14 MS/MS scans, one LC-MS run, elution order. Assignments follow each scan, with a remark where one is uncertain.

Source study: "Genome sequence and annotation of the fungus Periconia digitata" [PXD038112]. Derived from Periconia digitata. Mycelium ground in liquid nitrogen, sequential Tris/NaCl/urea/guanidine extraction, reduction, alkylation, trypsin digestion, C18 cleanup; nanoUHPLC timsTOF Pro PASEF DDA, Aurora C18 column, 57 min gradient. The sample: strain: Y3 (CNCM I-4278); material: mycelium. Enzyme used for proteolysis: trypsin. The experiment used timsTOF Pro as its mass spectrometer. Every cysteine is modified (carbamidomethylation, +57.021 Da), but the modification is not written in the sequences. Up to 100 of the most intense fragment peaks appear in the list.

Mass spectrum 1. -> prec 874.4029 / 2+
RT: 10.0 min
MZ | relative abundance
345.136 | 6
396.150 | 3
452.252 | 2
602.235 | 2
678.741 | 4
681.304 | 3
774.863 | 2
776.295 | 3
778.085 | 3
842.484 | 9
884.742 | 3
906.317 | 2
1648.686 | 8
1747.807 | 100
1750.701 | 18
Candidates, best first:
1. AEGSCSGEQPPPVAPHK (prob. 60%)
Identified fragments: 345.136: b4 | 842.484: y8 | 906.317: b9 | 1747.807: precursor

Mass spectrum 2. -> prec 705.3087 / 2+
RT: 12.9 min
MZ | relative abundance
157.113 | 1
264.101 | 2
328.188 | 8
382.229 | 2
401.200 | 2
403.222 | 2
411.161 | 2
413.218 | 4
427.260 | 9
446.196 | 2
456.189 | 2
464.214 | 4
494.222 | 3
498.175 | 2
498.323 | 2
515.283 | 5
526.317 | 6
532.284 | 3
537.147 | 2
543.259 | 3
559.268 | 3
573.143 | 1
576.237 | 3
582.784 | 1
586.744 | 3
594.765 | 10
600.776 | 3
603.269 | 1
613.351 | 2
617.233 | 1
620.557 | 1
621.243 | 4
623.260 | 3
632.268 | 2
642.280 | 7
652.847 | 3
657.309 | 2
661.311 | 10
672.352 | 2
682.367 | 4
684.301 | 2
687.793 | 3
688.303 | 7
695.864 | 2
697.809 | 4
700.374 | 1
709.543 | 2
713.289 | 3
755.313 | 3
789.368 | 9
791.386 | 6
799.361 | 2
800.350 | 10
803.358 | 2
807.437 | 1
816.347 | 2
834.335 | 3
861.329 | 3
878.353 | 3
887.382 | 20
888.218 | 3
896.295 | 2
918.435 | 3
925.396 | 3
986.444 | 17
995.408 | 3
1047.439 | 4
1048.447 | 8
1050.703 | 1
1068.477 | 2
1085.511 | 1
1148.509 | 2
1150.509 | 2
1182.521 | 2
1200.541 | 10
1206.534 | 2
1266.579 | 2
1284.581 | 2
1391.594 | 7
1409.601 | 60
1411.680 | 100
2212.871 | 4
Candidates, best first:
1. FGGTEEQEEVER (prob. 90%)
Identified fragments: 403.222: y3 | 594.765: y10-NH3 2+ | 603.269: y10 2+ | 621.243: b6 | 623.260: y11-NH3 2+ | 661.311: y5 | 789.368: y6 | 861.329: b8-NH3 | 878.353: b8 | 1047.439: y8 | 1148.509: y9 | 1409.601: precursor

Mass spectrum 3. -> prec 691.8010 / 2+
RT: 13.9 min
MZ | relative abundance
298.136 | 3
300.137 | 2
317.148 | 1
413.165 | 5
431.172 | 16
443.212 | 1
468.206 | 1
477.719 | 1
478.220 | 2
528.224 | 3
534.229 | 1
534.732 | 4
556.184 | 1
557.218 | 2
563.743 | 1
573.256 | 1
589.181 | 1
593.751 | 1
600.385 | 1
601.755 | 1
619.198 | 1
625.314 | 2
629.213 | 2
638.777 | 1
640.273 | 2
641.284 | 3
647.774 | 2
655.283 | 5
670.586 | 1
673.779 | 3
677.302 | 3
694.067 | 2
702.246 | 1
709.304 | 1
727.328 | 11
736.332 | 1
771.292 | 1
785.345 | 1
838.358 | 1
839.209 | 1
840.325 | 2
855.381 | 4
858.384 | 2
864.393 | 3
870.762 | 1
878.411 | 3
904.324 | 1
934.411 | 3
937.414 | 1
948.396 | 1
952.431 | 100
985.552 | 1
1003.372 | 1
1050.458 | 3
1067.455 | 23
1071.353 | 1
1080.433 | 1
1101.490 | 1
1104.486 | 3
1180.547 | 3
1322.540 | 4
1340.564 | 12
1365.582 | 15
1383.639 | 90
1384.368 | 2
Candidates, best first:
1. DSLDPQSNEYSK (prob. 90%)
Identified fragments: 298.136: b3-H2O | 413.165: b4-H2O | 431.172: b4 | 468.206: y8-NH3 2+ | 528.224: b5 | 534.229: y9 2+ | 709.304: y6-H2O | 727.328: y6 | 838.358: y7-NH3 | 840.325: b8-NH3 | 855.381: y7 | 934.411: y8-H2O | 952.431: y8 | 1050.458: y9-NH3 | 1067.455: y9 | 1180.547: y10

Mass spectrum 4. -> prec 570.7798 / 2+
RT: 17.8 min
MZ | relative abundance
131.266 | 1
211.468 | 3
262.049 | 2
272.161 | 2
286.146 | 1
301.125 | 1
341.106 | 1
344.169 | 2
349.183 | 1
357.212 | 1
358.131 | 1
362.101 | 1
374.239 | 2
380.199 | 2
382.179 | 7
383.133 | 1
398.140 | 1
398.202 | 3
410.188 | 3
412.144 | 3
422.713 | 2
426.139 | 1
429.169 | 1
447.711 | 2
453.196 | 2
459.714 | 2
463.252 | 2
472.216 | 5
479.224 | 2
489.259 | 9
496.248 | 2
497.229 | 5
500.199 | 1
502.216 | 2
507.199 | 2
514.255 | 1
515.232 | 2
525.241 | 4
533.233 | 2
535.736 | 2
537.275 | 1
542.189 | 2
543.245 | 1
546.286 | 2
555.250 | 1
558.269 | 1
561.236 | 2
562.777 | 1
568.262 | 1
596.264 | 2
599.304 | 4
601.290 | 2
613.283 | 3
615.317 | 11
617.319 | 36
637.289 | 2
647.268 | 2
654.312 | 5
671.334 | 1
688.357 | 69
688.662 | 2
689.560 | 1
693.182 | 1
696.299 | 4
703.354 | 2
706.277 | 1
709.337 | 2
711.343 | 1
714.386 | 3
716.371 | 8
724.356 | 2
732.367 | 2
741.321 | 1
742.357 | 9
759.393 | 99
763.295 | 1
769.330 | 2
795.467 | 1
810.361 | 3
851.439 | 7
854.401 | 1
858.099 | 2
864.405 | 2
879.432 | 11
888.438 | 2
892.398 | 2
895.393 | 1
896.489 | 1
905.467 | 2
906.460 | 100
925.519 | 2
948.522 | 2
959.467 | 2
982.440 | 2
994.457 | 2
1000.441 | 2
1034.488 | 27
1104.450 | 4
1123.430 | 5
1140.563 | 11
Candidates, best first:
1. AYFAAQDNIK (prob. 99%)
Identified fragments: 357.212: y3-NH3 | 358.131: int. QDN | 374.239: y3 | 380.199: y7 2+ | 382.179: b3 | 429.169: int. AQDN | 489.259: y4 | 599.304: y5-H2O | 617.319: y5 | 671.334: y6-NH3 | 688.357: y6 | 742.357: y7-NH3 | 759.393: y7 | 888.438: y8-H2O | 906.460: y8 | 994.457: b9 | 1140.563: precursor

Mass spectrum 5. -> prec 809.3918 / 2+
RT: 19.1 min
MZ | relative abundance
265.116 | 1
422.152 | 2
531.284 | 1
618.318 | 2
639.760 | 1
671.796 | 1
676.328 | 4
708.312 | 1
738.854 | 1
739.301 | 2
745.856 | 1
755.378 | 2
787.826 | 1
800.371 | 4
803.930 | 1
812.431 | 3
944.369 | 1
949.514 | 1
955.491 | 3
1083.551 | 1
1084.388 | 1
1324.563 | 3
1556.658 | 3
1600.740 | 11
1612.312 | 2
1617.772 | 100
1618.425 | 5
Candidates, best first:
1. EYEIQHSISEGVAR (prob. 90%)
Identified fragments: 265.116: a2 | 422.152: b3 | 531.284: y5 | 618.318: y6 | 955.491: y9 | 1083.551: y10 | 1617.772: precursor

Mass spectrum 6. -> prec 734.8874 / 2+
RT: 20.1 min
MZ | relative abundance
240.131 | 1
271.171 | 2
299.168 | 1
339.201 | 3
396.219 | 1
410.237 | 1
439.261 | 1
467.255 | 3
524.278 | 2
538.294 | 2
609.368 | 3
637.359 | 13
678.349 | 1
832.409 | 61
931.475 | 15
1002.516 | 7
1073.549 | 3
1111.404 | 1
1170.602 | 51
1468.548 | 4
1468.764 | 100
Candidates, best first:
1. LGGAPAAVPSATDSVR (prob. 90%)
Identified fragments: 240.131: int. APA | 299.168: b4 | 339.201: int. PAAV | 396.219: b5 | 439.261: a6 | 467.255: b6 | 538.294: b7 | 609.368: a8 | 637.359: b8 | 678.349: y15 2+ | 832.409: y8 | 931.475: y9 | 1002.516: y10 | 1073.549: y11 | 1170.602: y12 | 1468.764: precursor

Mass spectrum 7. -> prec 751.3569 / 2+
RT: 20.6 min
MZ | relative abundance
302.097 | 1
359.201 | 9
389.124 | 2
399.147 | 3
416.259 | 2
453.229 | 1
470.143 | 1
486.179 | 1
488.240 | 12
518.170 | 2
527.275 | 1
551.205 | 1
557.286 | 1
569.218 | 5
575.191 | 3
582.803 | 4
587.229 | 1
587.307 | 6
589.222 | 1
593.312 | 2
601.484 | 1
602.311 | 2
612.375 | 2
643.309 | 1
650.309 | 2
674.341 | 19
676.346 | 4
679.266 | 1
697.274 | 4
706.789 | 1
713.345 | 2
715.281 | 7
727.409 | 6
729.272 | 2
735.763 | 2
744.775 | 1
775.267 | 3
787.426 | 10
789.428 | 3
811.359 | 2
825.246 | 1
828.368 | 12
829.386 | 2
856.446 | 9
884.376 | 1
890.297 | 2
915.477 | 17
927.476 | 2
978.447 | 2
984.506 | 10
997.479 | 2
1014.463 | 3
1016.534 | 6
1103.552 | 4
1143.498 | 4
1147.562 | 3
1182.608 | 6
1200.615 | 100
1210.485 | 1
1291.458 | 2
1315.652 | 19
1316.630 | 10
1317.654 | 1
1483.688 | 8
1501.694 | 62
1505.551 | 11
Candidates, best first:
1. DADPSTQLSVEPSR (prob. 99%)
Identified fragments: 302.097: b3 | 359.201: y3 | 399.147: b4 | 486.179: b5 | 488.240: y4 | 527.275: int. PSTQL | 569.218: b6-H2O | 587.229: b6 | 587.307: y5 | 674.341: y6 | 697.274: b7-H2O | 715.281: b7 | 787.426: y7 | 811.359: b8-NH3 | 828.368: b8 | 915.477: y8 | 1014.463: b10 | 1016.534: y9 | 1103.552: y10 | 1143.498: b11 | 1182.608: y11-H2O | 1200.615: y11 | 1315.652: y12 | 1501.694: precursor
Probably mixed in: DASDEGAEDPVLQR [z=2] - 389.124: b4 | 416.259: y3 | 518.170: b5 | 575.191: b6 | 612.375: y5 | 775.267: b8 | 856.446: y7 | 890.297: b9 | 927.476: y8 | 984.506: y9

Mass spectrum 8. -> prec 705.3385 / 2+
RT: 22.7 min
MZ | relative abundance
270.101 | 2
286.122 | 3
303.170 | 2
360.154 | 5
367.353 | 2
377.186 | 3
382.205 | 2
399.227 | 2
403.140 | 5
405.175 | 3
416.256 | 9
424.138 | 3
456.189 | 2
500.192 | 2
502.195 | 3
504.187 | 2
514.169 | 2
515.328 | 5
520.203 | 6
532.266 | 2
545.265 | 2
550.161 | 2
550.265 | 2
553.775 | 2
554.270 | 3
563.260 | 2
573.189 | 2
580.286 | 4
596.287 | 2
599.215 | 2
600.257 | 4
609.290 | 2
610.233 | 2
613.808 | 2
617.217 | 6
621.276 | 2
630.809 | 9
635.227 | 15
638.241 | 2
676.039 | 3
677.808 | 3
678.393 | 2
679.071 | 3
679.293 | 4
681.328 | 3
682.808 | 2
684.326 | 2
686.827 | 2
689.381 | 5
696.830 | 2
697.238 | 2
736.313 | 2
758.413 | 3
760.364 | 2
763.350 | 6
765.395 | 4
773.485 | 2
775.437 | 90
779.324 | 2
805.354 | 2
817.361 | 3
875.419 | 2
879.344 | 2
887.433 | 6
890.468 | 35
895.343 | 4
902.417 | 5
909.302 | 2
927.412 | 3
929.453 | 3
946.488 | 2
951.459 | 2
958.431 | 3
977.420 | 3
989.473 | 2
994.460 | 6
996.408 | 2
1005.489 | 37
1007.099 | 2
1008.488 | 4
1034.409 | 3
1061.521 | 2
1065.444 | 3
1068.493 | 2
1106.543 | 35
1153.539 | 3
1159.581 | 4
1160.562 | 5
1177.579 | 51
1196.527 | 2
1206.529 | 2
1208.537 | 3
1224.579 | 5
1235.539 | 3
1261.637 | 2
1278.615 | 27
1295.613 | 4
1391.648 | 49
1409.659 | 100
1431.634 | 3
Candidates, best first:
1. MTATDDPYVLQR (prob. 99%)
Identified fragments: 286.122: b3-H2O | 303.170: y2 | 399.227: y3-NH3 | 403.140: int. ATDD | 405.175: b4 | 416.256: y3 | 502.195: b5-H2O | 515.328: y4 | 520.203: b5 | 545.265: y9-NH3 2+ | 553.775: y9 2+ | 580.286: y10-H2O 2+ | 617.217: b6-H2O | 630.809: y11-H2O 2+ | 635.227: b6 | 678.393: y5 | 696.830: precursor-NH3 2+ | 758.413: y6-NH3 | 775.437: y6 | 890.468: y7 | 895.343: b8 | 1005.489: y8 | 1106.543: y9 | 1159.581: y10-H2O | 1160.562: y10-NH3 | 1177.579: y10 | 1235.539: b11 | 1278.615: y11 | 1409.659: precursor

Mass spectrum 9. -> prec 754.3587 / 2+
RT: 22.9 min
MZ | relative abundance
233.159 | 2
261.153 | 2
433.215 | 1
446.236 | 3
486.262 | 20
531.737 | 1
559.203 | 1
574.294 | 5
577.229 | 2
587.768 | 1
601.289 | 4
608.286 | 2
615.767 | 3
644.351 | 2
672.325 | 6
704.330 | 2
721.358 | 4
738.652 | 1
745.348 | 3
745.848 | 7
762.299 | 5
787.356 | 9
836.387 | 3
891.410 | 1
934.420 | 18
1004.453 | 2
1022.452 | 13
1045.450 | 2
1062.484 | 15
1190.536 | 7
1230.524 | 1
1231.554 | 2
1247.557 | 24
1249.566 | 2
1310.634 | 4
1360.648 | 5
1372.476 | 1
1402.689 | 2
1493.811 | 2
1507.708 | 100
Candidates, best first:
1. FIGQQFDADPQNK (prob. 99%)
Identified fragments: 233.159: a2 | 261.153: y2 | 446.236: b4 | 486.262: y4 | 531.737: y9 2+ | 574.294: b5 | 601.289: y5 | 615.767: y11-NH3 2+ | 672.325: y6 | 704.330: b6-NH3 | 721.358: b6 | 745.348: precursor-H2O 2+ | 745.848: precursor-NH3 2+ | 787.356: y7 | 836.387: b7 | 934.420: y8 | 1022.452: b9 | 1045.450: y9-NH3 | 1062.484: y9 | 1190.536: y10 | 1230.524: b11-NH3 | 1247.557: b11 | 1360.648: y12 | 1507.708: precursor

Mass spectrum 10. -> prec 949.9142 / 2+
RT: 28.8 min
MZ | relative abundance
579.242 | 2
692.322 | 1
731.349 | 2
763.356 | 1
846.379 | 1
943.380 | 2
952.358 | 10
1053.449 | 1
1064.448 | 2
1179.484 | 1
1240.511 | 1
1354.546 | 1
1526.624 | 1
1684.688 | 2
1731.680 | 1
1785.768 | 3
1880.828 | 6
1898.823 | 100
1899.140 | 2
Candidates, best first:
1. LTGTATDADMEEVSEAMK (prob. 90%)
Identified fragments: 731.349: b8 | 846.379: b9 | 1053.449: y9 | 1354.546: y12 | 1526.624: y14 | 1684.688: y16 | 1898.823: precursor

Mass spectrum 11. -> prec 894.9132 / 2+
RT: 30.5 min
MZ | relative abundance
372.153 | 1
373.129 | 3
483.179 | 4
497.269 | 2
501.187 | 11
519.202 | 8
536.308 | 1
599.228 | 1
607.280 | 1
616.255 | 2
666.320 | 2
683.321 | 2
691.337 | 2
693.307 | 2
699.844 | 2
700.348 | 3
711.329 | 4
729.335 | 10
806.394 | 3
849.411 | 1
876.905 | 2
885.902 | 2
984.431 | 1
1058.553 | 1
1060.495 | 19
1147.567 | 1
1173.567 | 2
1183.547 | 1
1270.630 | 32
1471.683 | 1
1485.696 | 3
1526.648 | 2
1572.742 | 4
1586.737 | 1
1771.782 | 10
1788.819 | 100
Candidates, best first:
1. ESSSQPLPDLEQMAEK (prob. 90%)
Identified fragments: 373.129: b4-H2O | 501.187: b5-H2O | 519.202: b5 | 536.308: int. PLPDL | 599.228: b6-NH3 | 616.255: b6 | 691.337: y12-NH3 2+ | 699.844: y12 2+ | 700.348: y12 2+ isotope | 711.329: b7-H2O | 729.335: b7 | 885.902: precursor-H2O 2+ | 1060.495: y9 | 1173.567: y10 | 1183.547: b11 | 1270.630: y11 | 1485.696: y13 | 1572.742: y14 | 1788.819: precursor

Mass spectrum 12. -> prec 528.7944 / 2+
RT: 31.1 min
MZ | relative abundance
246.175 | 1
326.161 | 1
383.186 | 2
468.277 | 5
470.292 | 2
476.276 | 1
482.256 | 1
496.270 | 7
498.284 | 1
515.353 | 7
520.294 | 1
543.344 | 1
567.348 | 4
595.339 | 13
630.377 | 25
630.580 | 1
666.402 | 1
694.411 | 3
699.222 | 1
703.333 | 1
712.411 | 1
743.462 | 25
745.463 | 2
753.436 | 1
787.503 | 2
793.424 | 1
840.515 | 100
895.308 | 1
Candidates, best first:
1. DTPLDGIVVK (prob. 90%)
Identified fragments: 515.353: y5 | 520.294: precursor-NH3 2+ | 630.377: y6 | 743.462: y7 | 793.424: b8-H2O | 840.515: y8

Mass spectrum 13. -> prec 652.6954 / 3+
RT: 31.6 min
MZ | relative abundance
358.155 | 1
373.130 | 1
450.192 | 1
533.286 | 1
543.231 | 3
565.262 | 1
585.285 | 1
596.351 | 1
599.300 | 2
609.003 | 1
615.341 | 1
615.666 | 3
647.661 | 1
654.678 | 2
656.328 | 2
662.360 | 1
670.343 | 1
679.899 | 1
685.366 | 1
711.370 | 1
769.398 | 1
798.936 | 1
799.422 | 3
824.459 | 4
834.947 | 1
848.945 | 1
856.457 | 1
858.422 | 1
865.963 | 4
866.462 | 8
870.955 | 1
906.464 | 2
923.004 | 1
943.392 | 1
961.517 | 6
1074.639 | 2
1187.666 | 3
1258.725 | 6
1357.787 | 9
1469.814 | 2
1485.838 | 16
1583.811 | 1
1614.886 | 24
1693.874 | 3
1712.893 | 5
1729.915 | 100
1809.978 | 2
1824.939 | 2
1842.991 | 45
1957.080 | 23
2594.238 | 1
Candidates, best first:
1. ILDEQVALLHLDHVNVK (prob. 99%)
Identified fragments: 373.130: int. DEQ | 596.351: y5 | 599.300: b5 | 711.370: y6 | 769.398: b7 | 798.936: b14 2+ | 824.459: y7 | 856.457: y15-H2O 2+ | 961.517: y8 | 1258.725: y11 | 1357.787: y12 | 1485.838: y13 | 1614.886: y14 | 1693.874: b15-NH3 | 1712.893: y15-NH3 | 1729.915: y15 | 1809.978: b16 | 1842.991: y16

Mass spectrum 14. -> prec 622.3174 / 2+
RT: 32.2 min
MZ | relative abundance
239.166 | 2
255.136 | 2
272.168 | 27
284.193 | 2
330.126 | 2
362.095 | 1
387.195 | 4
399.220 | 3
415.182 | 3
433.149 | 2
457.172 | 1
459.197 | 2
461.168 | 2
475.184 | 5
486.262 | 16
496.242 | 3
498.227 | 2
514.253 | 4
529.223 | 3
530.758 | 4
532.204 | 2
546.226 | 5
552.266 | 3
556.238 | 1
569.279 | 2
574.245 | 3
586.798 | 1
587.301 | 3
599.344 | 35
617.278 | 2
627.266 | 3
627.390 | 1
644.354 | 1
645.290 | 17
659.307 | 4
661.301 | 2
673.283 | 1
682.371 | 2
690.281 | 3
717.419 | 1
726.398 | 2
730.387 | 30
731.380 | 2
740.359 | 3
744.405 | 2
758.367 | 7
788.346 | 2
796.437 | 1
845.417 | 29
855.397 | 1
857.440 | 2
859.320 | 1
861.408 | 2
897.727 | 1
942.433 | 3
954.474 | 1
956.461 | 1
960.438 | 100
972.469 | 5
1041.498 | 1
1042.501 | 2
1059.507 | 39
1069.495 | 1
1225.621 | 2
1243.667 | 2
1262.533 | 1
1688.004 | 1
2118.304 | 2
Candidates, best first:
1. ALVDDMLVDPR (prob. 99%)
Identified fragments: 272.168: y2 | 284.193: b3 | 330.126: int. VDD | 387.195: y3 | 399.220: b4 | 461.168: int. VDDM | 475.184: int. DDML | 486.262: y4 | 496.242: b5-H2O | 514.253: b5 | 586.798: y10 2+ | 599.344: y5 | 627.266: b6-H2O | 645.290: b6 | 730.387: y6 | 740.359: b7-H2O | 758.367: b7 | 845.417: y7 | 857.440: b8 | 942.433: y8-H2O | 960.438: y8 | 972.469: b9 | 1041.498: y9-H2O | 1042.501: y9-NH3 | 1059.507: y9 | 1069.495: b10